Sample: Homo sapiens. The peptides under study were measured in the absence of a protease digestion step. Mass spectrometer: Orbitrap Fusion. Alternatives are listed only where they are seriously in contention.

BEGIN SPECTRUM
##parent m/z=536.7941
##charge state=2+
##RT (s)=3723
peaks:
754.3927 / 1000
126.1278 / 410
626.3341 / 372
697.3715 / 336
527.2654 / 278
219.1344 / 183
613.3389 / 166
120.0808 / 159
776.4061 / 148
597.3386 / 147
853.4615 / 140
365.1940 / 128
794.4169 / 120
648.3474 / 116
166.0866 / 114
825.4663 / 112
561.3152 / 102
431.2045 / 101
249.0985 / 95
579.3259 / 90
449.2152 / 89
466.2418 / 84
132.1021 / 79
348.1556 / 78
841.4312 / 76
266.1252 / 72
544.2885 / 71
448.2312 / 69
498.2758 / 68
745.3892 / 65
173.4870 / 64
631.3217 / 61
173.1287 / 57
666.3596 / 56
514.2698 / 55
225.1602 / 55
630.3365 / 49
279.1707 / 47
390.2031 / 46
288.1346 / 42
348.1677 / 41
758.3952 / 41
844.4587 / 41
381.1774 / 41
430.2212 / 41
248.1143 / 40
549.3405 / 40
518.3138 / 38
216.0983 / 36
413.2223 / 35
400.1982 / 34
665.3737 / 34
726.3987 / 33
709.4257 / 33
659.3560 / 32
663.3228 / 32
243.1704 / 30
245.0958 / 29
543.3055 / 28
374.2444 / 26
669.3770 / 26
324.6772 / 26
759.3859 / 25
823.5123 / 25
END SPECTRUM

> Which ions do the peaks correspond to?
immonium F: 120.0808
b7-H2O: 776.4061
b3: 365.1940
b7: 794.4169
b6-H2O: 648.3474
y1: 166.0866
b5-H2O: 561.3152
b2-NH3: 249.0985
b5: 579.3259
b4-NH3: 449.2152
b4: 466.2418
b2: 266.1252
b4-H2O: 448.2312
b6: 666.3596
y2: 279.1707
y3-NH3: 390.2031
b3-NH3: 348.1677
b2-H2O: 248.1143
b6-H2O++: 324.6772

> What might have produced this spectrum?
1. QHVTISQLF: 99%

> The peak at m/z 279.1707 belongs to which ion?
The ion y2 accounts for m/z 279.1707: the last 2 residues (LF), charge 1+.

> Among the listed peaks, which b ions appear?
b2, b3, b4, b5, b6 and b7.

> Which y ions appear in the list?
y1 and y2.

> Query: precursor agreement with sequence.
Error +2.2 ppm vs. calculated m/z 536.7929.